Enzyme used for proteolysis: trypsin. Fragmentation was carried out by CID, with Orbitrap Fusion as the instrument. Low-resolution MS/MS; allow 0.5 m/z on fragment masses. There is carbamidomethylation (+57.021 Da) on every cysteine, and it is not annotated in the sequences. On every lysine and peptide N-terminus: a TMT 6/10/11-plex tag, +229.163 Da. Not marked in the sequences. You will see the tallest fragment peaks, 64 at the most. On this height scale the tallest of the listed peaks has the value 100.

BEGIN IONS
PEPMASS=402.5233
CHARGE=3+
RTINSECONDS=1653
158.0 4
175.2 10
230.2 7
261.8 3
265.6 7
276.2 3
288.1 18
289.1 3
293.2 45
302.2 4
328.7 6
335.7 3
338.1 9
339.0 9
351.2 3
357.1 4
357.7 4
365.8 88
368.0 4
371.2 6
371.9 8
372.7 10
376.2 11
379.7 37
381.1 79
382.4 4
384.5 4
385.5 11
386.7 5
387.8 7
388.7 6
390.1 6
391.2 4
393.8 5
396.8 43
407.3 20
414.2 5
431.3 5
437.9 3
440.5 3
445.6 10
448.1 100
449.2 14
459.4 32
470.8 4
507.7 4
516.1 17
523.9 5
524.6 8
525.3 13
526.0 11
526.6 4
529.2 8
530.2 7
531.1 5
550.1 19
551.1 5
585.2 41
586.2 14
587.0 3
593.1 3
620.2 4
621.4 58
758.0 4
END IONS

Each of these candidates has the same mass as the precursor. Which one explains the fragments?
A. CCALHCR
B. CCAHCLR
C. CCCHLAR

Chosen: B (CCAHCLR). Ion matches (b and y): 8 for A, 13 for B and 5 for C.

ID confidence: confident
Matched peaks: 158.0: y1-NH3, 175.2: y1, 288.1: y2, 293.2: y4 2+, 328.7: y5 2+, 379.7: b4 2+, 390.1: b1, 396.8: prec-H2O 3+, 448.1: y3, 449.2: y3 13C, 459.4: b5 2+, 516.1: b6 2+, 550.1: b2, 551.1: b2 13C, 585.2: y4, 586.2: y4 13C, 621.4: b3